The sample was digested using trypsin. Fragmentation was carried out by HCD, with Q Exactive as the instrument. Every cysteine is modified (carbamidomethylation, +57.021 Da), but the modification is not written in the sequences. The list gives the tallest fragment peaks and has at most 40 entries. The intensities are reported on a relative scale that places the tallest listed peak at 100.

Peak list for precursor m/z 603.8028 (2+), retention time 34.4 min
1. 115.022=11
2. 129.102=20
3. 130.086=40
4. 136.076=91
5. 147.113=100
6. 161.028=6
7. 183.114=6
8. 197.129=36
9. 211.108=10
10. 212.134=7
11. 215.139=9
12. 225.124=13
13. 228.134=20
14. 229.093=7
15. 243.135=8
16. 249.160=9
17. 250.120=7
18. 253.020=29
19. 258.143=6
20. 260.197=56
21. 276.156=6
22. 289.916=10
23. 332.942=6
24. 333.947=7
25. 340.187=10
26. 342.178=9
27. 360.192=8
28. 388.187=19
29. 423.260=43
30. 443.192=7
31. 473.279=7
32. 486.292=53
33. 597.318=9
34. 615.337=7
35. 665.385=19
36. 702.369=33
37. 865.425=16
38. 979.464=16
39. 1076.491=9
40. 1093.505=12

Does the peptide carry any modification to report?
The answer is no.

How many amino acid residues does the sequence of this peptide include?
The peptide is 10 residues long.

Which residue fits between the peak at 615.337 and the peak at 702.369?
Subtraction gives 87.032, which matches the residue mass of serine (S) (87.032).

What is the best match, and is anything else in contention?
INNYSEPLEK (confidence 99%)

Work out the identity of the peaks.
129.10 y1-H2O; 130.09 y1-NH3; 136.08 imm Y; 147.11 y1; 211.11 b2-NH3; 215.14 int LE-CO; 225.12 int LE-H2O; 228.13 b2; 229.09 int NN; 243.14 int LE; 258.14 y2-H2O; 276.16 y2; 340.19 int EPL; 342.18 b3; 486.29 y4; 597.32 y5-H2O; 615.34 y5; 702.37 y6; 865.43 y7; 979.46 y8; 1076.49 y9-NH3; 1093.51 y9